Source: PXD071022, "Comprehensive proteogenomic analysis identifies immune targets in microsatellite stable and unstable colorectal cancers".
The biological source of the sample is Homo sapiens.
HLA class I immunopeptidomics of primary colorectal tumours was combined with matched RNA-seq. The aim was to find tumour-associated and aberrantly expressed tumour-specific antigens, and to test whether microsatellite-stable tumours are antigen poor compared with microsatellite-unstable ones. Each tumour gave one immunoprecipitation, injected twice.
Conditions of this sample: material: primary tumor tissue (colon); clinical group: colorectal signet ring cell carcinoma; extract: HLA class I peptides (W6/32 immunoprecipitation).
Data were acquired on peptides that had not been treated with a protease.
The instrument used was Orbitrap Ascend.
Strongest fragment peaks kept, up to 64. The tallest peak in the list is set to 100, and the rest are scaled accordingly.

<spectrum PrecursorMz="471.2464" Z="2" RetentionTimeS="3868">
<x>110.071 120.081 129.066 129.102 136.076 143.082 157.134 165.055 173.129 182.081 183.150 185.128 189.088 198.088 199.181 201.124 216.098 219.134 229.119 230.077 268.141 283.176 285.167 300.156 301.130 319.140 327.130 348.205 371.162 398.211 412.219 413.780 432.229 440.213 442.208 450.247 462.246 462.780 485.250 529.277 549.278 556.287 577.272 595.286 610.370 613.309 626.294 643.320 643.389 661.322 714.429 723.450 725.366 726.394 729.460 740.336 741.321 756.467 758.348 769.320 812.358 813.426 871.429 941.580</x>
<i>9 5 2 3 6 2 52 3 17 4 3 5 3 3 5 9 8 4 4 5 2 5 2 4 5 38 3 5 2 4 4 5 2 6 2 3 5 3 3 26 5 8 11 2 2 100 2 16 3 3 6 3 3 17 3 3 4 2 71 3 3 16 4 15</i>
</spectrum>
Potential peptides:
* GASLGARFY [almost certain, 99%]
Modifications: none
Chemical formula: C43H64N12O12
Calculated monoisotopic mass: 940.4767 Da
From protein: NADH dehydrogenase [ubiquinone] 1 alpha subcomplex subunit 4-like 2 (NDUFA4L2, Q9NRX3)
Protein positions: 3-11
Species: Homo sapiens
Measured neutral mass: 940.478 Da
Matched peaks:
613.309,y5
726.394,y6
813.426,y7
216.098,b3
556.287,y4
136.076,imm Y
462.246,precursor-H2O++
120.081,imm F
398.211,y7-H2O++
182.081,y1
198.088,b3-H2O
485.250,y3
285.167,internal GAR
129.066,b2